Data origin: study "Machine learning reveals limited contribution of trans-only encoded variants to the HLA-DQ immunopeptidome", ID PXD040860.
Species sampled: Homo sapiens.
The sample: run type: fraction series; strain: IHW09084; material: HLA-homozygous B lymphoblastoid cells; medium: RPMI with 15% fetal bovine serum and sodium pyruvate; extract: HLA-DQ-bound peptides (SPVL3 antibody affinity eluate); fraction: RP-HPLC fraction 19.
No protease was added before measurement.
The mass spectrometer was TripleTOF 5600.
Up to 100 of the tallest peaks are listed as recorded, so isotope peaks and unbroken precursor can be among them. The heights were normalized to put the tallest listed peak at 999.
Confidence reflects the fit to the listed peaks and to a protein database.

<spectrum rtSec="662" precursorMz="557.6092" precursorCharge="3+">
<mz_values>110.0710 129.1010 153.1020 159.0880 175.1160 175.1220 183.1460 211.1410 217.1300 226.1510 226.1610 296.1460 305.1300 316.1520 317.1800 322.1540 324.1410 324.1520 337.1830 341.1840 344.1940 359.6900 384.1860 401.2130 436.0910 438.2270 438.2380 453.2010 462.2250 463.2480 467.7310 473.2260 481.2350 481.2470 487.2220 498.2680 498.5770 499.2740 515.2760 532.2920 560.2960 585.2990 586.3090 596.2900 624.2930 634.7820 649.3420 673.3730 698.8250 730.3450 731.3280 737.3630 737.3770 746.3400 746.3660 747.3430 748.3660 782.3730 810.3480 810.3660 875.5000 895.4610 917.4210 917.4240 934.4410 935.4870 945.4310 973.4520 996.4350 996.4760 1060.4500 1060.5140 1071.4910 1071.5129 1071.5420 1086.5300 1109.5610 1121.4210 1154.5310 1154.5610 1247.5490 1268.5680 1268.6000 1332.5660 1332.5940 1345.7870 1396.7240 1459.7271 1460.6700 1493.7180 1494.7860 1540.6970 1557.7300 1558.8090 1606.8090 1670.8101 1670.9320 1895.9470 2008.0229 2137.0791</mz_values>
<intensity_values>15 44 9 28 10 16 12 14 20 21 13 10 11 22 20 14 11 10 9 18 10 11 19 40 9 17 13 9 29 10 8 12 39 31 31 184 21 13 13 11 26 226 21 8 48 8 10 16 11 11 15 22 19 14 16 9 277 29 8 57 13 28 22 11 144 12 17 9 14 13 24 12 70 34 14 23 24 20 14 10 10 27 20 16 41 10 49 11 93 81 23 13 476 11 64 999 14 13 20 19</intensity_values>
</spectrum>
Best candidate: IPKNM[Oxidation]HWYSPPER
Match confidence: 0.99
Theoretical neutral mass: 1669.8035 Da
Precursor mass error: +1.4 ppm
Matched intensity: 71%
Cleavages seen: 10 of 12
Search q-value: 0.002
From protein: Claudin domain-containing protein 1 (CLDND1, Q9NY35)
Protein positions: 84-96
Taxon: Homo sapiens
Measured neutral mass: 1669.806 Da
Order taken from the database: N4-M5, P11-E12
Peak annotations: [(1670.8101, "precursor+"), (1557.7300, "y12+"), (748.3660, "y6+"), (585.2990, "y5+"), (498.2680, "y4+"), (934.4410, "y7+"), (1460.6700, "y11+"), (1493.7180, "y12-CH4SO+"), (1071.4910, "y8+"), (810.3660, "int. PKNM[Oxidation]HW"), (624.2930, "int. PKNM[Oxidation]H"), (401.2130, "y3+"), (481.2350, "y4-NH3+"), (462.2250, "b7++"), (1086.5300, "b8+"), (917.4210, "y7-NH3+"), (737.3770, "b6+"), (384.1860, "y3-NH3+"), (673.3730, "b6-CH4SO+"), (1332.5660, "y10+"), (110.0710, "imm(H)"), (731.3280, "y6-NH3+"), (211.1410, "b2+"), (1154.5310, "y9-CH4SO+"), (1540.6970, "y12-NH3+"), (499.2740, "y4+ isotope"), (183.1460, "a2+"), (730.3450, "y6-H2O+"), (175.1160, "y1+"), (324.1520, "int. PPE"), (467.7310, "y7++")]